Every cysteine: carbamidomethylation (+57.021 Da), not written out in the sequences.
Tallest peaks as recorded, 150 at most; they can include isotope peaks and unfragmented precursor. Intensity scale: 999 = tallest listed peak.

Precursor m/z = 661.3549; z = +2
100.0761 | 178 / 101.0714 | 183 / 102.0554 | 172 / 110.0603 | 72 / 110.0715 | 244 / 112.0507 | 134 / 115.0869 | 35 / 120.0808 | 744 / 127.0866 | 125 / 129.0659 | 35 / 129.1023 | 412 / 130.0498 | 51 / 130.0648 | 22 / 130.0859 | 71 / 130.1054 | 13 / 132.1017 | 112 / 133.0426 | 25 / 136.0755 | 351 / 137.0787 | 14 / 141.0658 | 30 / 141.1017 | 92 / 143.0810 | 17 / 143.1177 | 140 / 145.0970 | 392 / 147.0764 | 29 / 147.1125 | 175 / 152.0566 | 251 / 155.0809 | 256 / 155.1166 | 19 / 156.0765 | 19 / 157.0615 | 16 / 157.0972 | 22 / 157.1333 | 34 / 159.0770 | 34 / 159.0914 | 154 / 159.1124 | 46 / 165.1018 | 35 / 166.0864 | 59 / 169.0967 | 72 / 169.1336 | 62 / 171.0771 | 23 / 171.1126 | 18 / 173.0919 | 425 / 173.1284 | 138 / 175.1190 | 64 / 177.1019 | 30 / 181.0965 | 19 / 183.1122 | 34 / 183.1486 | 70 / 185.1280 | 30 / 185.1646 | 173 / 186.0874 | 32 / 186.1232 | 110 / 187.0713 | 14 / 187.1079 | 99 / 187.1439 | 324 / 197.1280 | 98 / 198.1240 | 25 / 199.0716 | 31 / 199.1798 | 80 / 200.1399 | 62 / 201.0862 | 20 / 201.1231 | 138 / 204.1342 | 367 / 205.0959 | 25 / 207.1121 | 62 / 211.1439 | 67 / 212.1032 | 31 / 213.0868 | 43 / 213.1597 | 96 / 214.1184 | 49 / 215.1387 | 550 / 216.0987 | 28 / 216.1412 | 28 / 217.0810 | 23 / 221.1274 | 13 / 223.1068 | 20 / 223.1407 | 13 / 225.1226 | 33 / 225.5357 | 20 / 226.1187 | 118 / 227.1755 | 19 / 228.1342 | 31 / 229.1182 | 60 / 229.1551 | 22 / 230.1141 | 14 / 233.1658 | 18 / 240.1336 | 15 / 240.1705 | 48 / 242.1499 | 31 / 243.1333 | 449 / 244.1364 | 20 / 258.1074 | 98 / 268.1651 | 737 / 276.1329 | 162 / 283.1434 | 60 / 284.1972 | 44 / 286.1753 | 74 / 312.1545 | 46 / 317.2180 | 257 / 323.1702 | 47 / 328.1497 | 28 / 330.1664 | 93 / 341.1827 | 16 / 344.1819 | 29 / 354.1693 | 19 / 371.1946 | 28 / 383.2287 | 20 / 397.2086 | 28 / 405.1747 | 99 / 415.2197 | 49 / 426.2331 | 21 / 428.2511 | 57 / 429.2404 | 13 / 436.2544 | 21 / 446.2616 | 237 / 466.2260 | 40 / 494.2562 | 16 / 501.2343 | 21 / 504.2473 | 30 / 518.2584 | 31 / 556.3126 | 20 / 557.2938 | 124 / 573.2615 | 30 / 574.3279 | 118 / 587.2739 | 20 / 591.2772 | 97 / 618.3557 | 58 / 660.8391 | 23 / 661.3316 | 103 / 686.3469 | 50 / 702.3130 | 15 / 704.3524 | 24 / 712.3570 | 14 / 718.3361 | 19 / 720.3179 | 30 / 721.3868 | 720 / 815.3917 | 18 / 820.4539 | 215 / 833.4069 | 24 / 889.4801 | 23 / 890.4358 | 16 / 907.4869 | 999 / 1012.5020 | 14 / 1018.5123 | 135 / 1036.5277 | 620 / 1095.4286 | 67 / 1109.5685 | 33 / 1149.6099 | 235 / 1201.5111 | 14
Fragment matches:
  147.1125 y1
  204.1342 y2
  317.2180 y3
  446.2616 y4
  721.3868 y6
  820.4539 y7
  907.4869 y8
  1036.5277 y9
  1149.6099 y10
  173.0919 b2
  286.1753 b3
  415.2197 b4
  129.1023 y1-H2O
  130.0859 y1-NH3
  186.1232 y2-H2O
  187.1079 y2-NH3
  428.2511 y4-H2O
  556.3126 y5-H2O
  557.2938 y5-NH3
  889.4801 y8-H2O
  1018.5123 y9-H2O
  155.0809 b2-H2O
  268.1651 b3-H2O
  397.2086 b4-H2O
  145.0970 a2
  143.1177 internal LG-CO
  171.1126 internal LG
  187.1439 internal TL-CO
  197.1280 internal TL-H2O
  199.0716 internal ES-H2O
  215.1387 internal TL
  217.0810 internal ES
  225.1226 internal LE-H2O
  230.1141 internal QE-CO
  243.1333 internal LE
  258.1074 internal QE
  276.1329 internal FQ
  312.1545 internal LES-H2O
  330.1664 internal LES
  344.1819 internal TLE
  371.1946 internal QEL
  405.1747 internal FQE
  504.2473 internal VFQE
  518.2584 internal FQEL
  101.0714 imm Q
  102.0554 imm E
  120.0808 imm F
  216.1412 internal TL M+1
  244.1364 internal LE M+1
Match: ATLESVFQELGK (high, 99%)
Chemical formula: C59H96N14O20
Calculated monoisotopic mass: 1320.6925 Da
Mass error: +2.1 ppm
Share of listed intensity explained: 66%
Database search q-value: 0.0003
Protein: Secretogranin-2 (Scg2, Q03517)
Location: 198-209
Specificity: one end was not made by the enzyme
Residues the ladder does not order: A1-T2, F7-Q8

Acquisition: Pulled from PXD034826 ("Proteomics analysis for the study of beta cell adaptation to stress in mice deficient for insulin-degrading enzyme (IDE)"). The sample was sourced from Mus musculus. Conditions of this sample: strain: NOD; material: pancreatic islets. Enzyme used for proteolysis: trypsin. Mass spectrometer used: timsTOF. The software merged each recognised isotope cluster into one peak at charge 1.